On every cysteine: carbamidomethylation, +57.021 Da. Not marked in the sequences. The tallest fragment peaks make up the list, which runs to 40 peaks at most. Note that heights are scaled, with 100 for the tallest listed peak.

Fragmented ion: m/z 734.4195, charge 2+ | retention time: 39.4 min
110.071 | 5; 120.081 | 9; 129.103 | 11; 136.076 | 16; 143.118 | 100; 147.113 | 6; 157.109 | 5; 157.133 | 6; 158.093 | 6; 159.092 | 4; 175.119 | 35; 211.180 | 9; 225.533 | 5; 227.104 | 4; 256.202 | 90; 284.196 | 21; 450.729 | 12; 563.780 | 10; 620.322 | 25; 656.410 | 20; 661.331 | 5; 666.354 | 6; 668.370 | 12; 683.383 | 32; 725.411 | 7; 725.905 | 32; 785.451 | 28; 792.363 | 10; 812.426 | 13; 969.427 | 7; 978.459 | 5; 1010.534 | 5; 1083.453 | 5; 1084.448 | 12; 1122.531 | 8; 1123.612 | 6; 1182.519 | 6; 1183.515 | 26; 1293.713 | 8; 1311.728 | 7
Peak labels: y1 (175.12) | b7 (683.38) | p-NH3^2 (725.91) | y7 (785.45) | internal LVA (284.20) | y6 (656.41) | b8 (812.43) | b13 (1293.71) | y13 (1311.73) | p-H2O^2 (725.41) | b11 (1123.61) | b7-NH3 (666.35) | y1-NH3 (158.09) | b10 (1010.53) | y1-H2O (157.11)
Call: RALGGLDEPTLVAR (good)
Molecular formula: C63H110N20O20
Calculated monoisotopic mass: 1466.8205 Da
Error: +2.7 ppm
Explained intensity: 36%
Backbone bonds with an ion: 6 of 13
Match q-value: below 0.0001
Neutral mass: 1466.824 Da
Order taken from the database: A2-D7, P9-T10, V12-A13

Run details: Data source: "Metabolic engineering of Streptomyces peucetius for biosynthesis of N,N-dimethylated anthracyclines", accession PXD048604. Sample species: Streptomyces peucetius subsp. caesius. The proteins were cleaved with trypsin. Recorded with HCD fragmentation (instrument: Q Exactive HF).